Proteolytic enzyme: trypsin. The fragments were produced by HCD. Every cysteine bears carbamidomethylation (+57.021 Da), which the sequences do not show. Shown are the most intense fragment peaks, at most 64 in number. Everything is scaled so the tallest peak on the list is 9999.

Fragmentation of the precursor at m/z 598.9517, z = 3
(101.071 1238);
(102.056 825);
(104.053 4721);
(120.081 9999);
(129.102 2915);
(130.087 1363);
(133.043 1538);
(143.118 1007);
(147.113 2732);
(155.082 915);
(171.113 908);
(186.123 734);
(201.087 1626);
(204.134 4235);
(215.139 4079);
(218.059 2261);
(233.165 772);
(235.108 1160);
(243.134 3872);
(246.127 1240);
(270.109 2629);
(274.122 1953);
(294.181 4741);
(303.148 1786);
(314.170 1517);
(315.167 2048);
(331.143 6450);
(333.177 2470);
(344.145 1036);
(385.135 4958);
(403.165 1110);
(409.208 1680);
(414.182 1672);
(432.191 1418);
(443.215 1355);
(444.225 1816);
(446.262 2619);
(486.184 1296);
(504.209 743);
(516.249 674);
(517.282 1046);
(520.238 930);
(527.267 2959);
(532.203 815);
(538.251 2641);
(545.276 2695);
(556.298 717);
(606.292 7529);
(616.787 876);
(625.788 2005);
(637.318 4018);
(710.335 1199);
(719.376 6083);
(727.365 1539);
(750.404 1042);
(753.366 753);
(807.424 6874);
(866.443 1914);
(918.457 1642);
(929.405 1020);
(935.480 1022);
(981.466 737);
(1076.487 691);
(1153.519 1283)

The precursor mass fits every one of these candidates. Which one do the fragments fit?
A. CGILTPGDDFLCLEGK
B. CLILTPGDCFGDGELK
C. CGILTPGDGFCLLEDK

Candidate A. Ion types: b and y; matched: 15 for A, 3 for B and 8 for C.

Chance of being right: 0.99
Peak labels: imm(F) 120.081; y5 606.292; b3 331.143; y6 719.376; internal PGDD 385.135; y2 204.134; internal LT 215.139; internal LE 243.134; b5-H2O 527.267; y1-H2O 129.102; y1 147.113; b5 545.276; internal PGD 270.109; y4 446.262; y3 333.177; b2 218.059; y3-H2O 315.167; y11²⁺ 625.788; internal LC 274.122; y7 866.443; b4 444.225; a3 303.148; a1 133.043; y1-NH3 130.087; y10 1153.519; internal LC-CO 246.127; internal CLE 403.165; a5 517.282; b9 929.405; internal GI-CO 143.118; internal PG 155.082; internal GI 171.113; y11-H2O²⁺ 616.787; imm(E) 102.056; internal PGDDF 532.203; y8 981.466; y2-H2O 186.123; internal LCLE 516.249